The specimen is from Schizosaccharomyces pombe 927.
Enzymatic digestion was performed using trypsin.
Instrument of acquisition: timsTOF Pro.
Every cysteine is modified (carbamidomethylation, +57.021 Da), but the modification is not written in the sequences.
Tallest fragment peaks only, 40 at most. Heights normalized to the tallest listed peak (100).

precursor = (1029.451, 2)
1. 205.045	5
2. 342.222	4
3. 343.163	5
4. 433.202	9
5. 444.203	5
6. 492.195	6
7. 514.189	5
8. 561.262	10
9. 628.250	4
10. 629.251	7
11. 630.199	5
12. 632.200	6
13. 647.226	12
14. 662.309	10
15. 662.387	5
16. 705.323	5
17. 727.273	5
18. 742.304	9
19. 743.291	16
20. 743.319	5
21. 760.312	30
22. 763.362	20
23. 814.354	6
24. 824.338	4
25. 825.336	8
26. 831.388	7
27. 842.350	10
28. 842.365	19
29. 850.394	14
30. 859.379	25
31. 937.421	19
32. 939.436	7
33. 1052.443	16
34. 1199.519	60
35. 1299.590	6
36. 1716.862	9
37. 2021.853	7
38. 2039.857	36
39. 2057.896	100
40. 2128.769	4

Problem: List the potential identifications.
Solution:
1. SDNTNDLVFDSSTTQEER: 99%

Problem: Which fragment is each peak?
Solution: p at 2057.896; y10 at 1199.519; b7 at 760.312; b8 at 859.379; y6 at 763.362; y8 at 937.421; b7-NH3 at 743.291; y9 at 1052.443; y7 at 850.394; b6 at 647.226; y4 at 561.262; b8-NH3 at 842.350; y5 at 662.309; y3 at 433.202; b7-H2O at 742.304; a8 at 831.388; internal NDL at 343.163; b5-H2O at 514.189; b6-NH3 at 630.199

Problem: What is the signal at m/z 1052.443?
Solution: The peak at m/z 1052.443 is assigned to y9, which represents the last 9 residues (DSSTTQEER), charge 1+.

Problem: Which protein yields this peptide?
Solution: RNA-binding post-transcriptional regulator cip2 (cip2, Q09868), residues 372 to 389.